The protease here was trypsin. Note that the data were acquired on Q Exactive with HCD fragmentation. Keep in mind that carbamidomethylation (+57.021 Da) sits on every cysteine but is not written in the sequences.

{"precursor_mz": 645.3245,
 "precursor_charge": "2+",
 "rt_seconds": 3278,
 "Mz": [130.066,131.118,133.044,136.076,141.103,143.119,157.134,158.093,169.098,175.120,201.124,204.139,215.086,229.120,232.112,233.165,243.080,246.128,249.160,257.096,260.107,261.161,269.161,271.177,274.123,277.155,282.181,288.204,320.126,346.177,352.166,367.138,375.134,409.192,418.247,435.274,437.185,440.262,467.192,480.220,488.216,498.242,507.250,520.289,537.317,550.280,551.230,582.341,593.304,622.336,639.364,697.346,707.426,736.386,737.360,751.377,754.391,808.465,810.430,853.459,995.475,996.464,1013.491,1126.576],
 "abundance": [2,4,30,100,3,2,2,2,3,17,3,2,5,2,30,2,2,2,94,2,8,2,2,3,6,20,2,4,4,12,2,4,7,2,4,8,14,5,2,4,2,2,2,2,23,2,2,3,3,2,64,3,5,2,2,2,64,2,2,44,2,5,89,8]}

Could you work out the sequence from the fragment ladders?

Precursor m/z 645.3245, charge 2+, neutral mass 1288.634 Da.

y ions in order from the C-terminus, measured from water plus a proton (19.018):
y1 175.120: +156.102 = R
y2 288.204: +113.084 = L/I
y3 435.274: +147.070 = F
y4 582.341: +147.067 = F
y5 639.364: +57.023 = G
y6 754.391: +115.027 = D
y7 853.459: +99.068 = V
y8 1013.491: +160.032 = C(+57.02)
y9 1126.576: +113.085 = L/I
Mass difference, last y ion to MH+: 163.07 = Y

b ions read from the N-terminal end; the starting point is a proton (1.007):
b2 277.155: +276.148 = a gap consistent with L/I + Y
b3 437.185: +160.030 = C(+57.02)

The peptide matched here is YLCVDGFFLR; its mass is calculated as 1288.627 Da. The masses do not tell L from I, so that choice is not read from the ladders.

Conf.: 99%
Peak labels: 133.04 imm. C(cam), 136.08 imm. Y, 158.09 y1-NH3, 175.12 y1, 232.11 internal CV-CO, 233.17 internal FL-CO, 246.13 internal LC-CO, 249.16 a2, 260.11 internal CV, 261.16 internal FL, 271.18 y2-NH3, 274.12 internal LC, 277.16 b2, 288.20 y2, 320.13 internal DGF, 352.17 internal GFF, 375.13 internal CVD, 409.19 a3, 418.25 y3-NH3, 435.27 y3, 437.19 b3, 467.19 internal DGFF, 488.22 internal LCVD, 498.24 y8-H2O++, 507.25 y8++, 582.34 y4, 622.34 y5-NH3, 639.36 y5, 736.39 y6-H2O, 737.36 y6-NH3, 754.39 y6, 853.46 y7, 995.48 y8-H2O, 996.46 y8-NH3, 1013.49 y8, 1126.58 y9